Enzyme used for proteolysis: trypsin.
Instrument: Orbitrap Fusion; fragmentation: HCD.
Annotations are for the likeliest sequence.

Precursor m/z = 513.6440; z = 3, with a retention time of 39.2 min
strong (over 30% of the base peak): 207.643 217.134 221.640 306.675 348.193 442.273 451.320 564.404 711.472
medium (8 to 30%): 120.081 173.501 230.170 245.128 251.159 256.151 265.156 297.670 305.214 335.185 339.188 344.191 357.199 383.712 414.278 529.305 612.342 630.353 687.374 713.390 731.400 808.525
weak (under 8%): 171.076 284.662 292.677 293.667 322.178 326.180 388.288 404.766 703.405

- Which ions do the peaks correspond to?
  y1 451.320, y2 564.404, int. PF-CO 217.134, b1 442.273, b1++ 221.640, b3-H2O++ 306.675, y3 711.472, int. PF 245.128, y4 808.525, whole tag 305.214, b4-H2O++ 357.199, a1 414.278, b2++ 265.156, b2 529.305, b2-H2O++ 256.151, b3 630.353, b4 731.400, b3-H2O 612.342, b4-H2O 713.390, immonium F 120.081, a4 703.405, y4++ 404.766

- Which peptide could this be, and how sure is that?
  [+304.2071]-HSTTPFLK[+304.2071]
Conf.: very high, 99%
Other contenders: none close

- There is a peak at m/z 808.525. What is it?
  The peak at m/z 808.525 belongs to y4, i.e. the last 4 residues (PFLK), charge 1+.

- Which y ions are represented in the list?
  y1, y2, y3 and y4.